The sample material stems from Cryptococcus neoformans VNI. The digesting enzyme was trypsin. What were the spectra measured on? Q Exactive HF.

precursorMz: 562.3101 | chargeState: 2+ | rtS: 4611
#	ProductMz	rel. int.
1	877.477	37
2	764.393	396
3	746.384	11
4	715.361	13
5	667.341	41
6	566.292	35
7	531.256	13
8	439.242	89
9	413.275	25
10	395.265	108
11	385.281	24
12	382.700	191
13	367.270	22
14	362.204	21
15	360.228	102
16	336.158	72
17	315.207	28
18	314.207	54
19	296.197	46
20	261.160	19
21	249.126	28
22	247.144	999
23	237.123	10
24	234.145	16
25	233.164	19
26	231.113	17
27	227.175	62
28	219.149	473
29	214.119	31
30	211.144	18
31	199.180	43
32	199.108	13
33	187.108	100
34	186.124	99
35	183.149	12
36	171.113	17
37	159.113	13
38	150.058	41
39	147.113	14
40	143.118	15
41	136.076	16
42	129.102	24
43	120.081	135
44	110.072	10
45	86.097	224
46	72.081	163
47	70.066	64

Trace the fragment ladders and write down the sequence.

The precursor ion (m/z 562.3101, charge 2+) has a neutral mass of 1122.606 Da.

y series | from C-terminus | start H2O + H+ (19.018):
y1 147.113: +128.095 = K
y2 234.145: +87.032 = S
y3 362.204: +128.059 = Q
y5 566.292: +204.088 = possibly F + G
y6 667.341: +101.049 = T
y7 764.393: +97.052 = P
y8 877.477: +113.084 = L/I
Going from the last y ion to the whole peptide (MH+): 246.14 = possibly F + V

b series, N-terminal end first, starting from the mass of a proton (1.007):
b2 247.144: +246.137 = possibly F + V
b3 360.228: +113.084 = L/I

The steps fix (246.137 Da)LPT(204.088 Da)QSK, where a mass stands for residues that they leave open. Each L may be isoleucine.

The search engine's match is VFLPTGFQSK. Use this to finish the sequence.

The gap of 246.137 is VF, calculated 246.137.
The gap of 204.088 is GF, calculated 204.090.
The whole peptide comes to 1122.607 Da, against 1122.606 measured.

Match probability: 99%
Peak annotations: {"70.066": "P immonium", "72.081": "V immonium", "86.097": "L/I immonium", "120.081": "F immonium", "129.102": "y1-H2O", "147.113": "y1", "171.113": "int(PT-CO)", "183.149": "int(LP-CO)", "199.108": "int(PT)", "211.144": "int(LP)", "219.149": "a2", "233.164": "int(FL-CO)", "234.145": "y2", "247.144": "b2", "261.160": "int(FL)", "360.228": "b3", "362.204": "y3", "382.700": "y7++", "439.242": "y8++", "531.256": "int(PTGFQ)", "566.292": "y5", "667.341": "y6", "746.384": "y7-H2O", "764.393": "y7", "877.477": "y8"}